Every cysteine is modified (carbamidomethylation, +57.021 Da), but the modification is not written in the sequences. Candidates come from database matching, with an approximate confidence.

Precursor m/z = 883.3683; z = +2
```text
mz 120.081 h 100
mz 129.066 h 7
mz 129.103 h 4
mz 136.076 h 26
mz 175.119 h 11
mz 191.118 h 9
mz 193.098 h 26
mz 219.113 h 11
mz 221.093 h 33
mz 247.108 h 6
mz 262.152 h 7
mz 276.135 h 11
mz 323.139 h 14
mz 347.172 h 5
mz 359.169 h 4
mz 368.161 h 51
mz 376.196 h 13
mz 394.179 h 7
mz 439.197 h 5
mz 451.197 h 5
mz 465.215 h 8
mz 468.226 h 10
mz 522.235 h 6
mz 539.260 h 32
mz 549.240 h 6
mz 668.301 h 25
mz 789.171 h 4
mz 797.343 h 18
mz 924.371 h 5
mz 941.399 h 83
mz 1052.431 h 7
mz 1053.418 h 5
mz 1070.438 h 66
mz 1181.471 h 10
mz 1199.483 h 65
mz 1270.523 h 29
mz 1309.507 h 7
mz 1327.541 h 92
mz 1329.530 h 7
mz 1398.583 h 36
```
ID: GYFAGAEEGSEEYNSR
Assignment confidence: confident
Mods: none; Precursor mass error: -0.4 ppm; Cleavages seen: 13 of 15; Source protein: STI1 domain-containing protein (Tb06.4F7.320, Q585Z8); Organism: Trypanosoma brucei; Residues the ladder does not order: G1-Y2, G9-S10
Interpreted peaks: immonium F at 120.081; int(AG) at 129.066; immonium Y at 136.076; y1 at 175.119; int(FA-CO) at 191.118; a2 at 193.098; int(FA) at 219.113; b2 at 221.093; y2 at 262.152; int(FAG) at 276.135; int(FAGA) at 347.172; y3-NH3 at 359.169; b3 at 368.161; y3 at 376.196; b4 at 439.197; y4-NH3 at 522.235; y4 at 539.260; y5 at 668.301; y6 at 797.343; y8-NH3 at 924.371; y8 at 941.399; y9-H2O at 1052.431; y9-NH3 at 1053.418; y9 at 1070.438; y10-H2O at 1181.471; y10 at 1199.483; y11 at 1270.523; y12 at 1327.541; y13 at 1398.583

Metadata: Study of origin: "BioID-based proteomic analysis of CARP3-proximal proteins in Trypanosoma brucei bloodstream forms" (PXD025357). The specimen is from Trypanosoma brucei. Sample conditions: material: cells; time: bloodstream form. Digestion was done with trypsin. The spectra were recorded on Q Exactive. These are deconvoluted peaks, so an ion of higher charge, the precursor included, can appear at its 1+ m/z.